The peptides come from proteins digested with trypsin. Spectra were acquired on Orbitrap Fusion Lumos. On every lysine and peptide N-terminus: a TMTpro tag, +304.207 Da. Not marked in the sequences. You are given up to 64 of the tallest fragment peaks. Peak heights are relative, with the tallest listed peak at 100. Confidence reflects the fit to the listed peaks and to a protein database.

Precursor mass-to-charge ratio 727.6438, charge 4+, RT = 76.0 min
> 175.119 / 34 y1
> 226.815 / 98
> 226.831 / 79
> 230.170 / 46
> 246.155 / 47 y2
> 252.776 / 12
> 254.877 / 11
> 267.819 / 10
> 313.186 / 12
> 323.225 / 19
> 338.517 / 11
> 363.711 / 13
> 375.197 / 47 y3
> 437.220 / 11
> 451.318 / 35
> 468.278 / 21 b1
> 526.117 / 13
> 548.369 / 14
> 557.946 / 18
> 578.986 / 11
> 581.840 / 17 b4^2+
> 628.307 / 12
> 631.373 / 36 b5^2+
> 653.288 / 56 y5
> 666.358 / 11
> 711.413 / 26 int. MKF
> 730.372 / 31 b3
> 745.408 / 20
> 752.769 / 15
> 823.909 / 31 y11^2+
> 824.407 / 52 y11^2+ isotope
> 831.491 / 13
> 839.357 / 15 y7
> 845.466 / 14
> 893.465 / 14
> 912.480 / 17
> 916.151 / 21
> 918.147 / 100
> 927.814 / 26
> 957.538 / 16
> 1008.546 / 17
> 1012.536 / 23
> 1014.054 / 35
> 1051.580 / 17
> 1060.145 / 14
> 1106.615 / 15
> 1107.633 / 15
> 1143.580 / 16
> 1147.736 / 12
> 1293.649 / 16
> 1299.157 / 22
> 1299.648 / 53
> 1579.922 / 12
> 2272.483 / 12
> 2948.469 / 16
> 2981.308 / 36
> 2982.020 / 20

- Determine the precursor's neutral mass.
  2906.546 Da, from (m/z − 1.00728) × 4.

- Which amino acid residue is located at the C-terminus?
  It is arginine (R).

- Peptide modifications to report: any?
  No modifications to list.

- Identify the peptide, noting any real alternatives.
    YFDKVPMKFADYDEAR [99%]

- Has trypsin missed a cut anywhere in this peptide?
  2, namely after K4 and K8.

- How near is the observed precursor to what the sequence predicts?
  Calculated m/z 727.6437 implies an error of +0.1 ppm.

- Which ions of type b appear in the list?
  b1, b3, b4 and b5.

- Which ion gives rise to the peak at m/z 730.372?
  m/z 730.372: b3, the first 3 residues (YFD), charge 1+.